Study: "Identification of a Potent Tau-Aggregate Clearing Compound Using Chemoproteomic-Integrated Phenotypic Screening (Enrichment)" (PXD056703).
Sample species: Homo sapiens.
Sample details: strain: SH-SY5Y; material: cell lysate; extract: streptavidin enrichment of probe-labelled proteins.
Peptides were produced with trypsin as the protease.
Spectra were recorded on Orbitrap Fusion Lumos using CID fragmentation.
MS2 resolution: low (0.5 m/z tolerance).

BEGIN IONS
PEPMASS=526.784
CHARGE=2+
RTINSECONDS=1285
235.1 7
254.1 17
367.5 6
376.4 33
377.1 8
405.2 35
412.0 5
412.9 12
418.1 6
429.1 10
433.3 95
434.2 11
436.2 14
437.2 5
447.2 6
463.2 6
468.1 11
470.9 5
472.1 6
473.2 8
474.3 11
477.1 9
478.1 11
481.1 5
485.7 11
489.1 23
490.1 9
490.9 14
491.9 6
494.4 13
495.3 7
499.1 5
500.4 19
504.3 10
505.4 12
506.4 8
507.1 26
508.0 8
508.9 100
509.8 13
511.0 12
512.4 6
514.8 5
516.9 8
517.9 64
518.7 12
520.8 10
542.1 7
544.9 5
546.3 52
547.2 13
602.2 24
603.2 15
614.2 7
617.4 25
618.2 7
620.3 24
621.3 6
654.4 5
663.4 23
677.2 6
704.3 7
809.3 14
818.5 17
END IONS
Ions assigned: 376.4 y(1) +K[TMT6plex]; 433.3 y(2) +G; 546.3 y(3) +L; 617.4 y(4) +A; 704.3 y(5) +S; 818.5 y(6) +N; 235.1 b(2) +SM[Oxidation]; 436.2 b(4) +NS; 507.1 b(5) +A; 620.3 b(6) +L; 677.2 b(7) +G; 418.1 b(4)-H2O; 489.1 b(5)-H2O; 602.2 b(6)-H2O; 517.9 parent-H2O 2+; 434.2 y(2) 13C; 437.2 b(4) 13C; 508.0 b(5) 13C; 547.2 y(3) 13C; 618.2 y(4) 13C; 621.3 b(6) 13C
First choice: SM[Oxidation]NSALGK[TMT6plex]
Est. probability: 99%
Close rivals: none found
Modified residues: oxidation on M2 and a TMT 6/10/11-plex tag on K8 | Theoretical neutral mass: 1051.5535 Da | Intensity explained: 47% | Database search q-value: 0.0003 | From protein: Aminoacyl tRNA synthase complex-interacting multifunctional protein 2 (AIMP2, Q13155) | Protein's organism: Homo sapiens | Observed mass: 1051.553 Da